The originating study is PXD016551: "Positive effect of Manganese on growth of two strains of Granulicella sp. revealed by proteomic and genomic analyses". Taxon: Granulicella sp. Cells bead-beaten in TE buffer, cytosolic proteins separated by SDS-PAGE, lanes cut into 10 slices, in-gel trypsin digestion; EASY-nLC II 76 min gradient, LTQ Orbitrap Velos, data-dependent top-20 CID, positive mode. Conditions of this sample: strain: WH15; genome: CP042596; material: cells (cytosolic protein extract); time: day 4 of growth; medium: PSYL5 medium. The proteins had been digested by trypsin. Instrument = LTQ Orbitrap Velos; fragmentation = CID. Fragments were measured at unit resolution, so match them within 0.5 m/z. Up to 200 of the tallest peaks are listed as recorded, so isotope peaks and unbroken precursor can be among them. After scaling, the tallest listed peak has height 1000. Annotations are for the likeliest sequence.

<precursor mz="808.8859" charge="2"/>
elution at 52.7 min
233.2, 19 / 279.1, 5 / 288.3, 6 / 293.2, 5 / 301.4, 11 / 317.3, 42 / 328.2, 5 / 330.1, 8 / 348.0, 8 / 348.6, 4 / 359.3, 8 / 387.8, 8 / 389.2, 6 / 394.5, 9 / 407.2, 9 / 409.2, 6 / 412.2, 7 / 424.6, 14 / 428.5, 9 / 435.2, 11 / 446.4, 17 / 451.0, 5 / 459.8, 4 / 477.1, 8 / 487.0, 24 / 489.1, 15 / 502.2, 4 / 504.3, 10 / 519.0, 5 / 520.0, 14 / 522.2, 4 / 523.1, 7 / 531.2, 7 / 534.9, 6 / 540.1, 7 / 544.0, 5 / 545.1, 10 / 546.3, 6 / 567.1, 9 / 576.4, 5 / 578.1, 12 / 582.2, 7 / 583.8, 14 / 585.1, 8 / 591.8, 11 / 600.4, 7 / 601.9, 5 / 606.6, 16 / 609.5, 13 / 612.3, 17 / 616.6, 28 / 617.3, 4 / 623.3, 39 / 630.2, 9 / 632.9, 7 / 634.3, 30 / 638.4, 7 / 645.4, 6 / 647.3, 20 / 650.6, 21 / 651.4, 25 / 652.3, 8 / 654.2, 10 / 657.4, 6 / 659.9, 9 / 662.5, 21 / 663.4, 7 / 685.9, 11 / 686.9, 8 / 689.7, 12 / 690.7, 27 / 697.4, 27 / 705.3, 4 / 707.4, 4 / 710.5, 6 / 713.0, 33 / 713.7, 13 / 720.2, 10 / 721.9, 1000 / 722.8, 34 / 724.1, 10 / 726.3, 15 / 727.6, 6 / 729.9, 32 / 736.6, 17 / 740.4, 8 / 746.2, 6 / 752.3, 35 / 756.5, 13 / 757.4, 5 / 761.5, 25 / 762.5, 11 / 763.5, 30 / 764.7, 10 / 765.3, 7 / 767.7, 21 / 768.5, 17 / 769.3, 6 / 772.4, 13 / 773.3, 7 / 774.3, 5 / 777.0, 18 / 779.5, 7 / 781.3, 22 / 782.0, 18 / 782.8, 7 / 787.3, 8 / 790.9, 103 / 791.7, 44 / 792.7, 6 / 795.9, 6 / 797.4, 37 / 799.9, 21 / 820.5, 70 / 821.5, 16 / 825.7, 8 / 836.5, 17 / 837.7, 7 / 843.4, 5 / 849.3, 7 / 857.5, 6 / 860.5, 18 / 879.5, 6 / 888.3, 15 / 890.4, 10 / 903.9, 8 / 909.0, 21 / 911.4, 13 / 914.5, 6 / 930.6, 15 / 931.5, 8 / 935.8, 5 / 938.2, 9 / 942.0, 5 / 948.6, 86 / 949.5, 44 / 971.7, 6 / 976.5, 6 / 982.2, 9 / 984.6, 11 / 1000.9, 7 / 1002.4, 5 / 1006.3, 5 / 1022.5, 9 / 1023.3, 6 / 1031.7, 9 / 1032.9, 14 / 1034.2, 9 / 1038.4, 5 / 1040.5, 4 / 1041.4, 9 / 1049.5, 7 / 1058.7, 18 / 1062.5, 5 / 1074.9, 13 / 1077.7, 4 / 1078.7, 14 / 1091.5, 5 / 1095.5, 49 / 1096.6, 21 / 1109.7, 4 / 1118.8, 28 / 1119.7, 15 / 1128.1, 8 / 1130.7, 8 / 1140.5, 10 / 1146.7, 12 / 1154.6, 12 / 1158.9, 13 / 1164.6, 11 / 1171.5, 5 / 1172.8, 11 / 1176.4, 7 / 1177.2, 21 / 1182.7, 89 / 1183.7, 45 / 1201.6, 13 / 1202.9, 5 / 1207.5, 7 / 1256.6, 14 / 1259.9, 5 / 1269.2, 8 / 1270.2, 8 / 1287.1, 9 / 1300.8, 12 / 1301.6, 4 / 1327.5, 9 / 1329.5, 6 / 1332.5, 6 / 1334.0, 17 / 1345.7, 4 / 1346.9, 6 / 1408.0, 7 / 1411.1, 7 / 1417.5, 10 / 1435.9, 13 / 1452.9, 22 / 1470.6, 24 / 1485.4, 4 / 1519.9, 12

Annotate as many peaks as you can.
317.3 y3+ +GLK
616.6 y6+ +GLE
763.5 y7+ +M(+15.99)
820.5 y8+ +G
948.6 y9+ +Q
1095.5 y10+ +F
1182.7 y11+ +S
721.9 y13++ +PY
797.4 b7+
1470.6 b14+
713.0 y13-H2O++
651.4 b6-H2O+
1452.9 b14-H2O+
799.9 parent-H2O++
652.3 b6-H2O+ 13C
821.5 y8+ 13C
949.5 y9+ 13C
1096.6 y10+ 13C
1183.7 y11+ 13C

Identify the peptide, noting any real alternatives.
{"SSPYSFQGM(+15.99)GLEGLK": 0.99}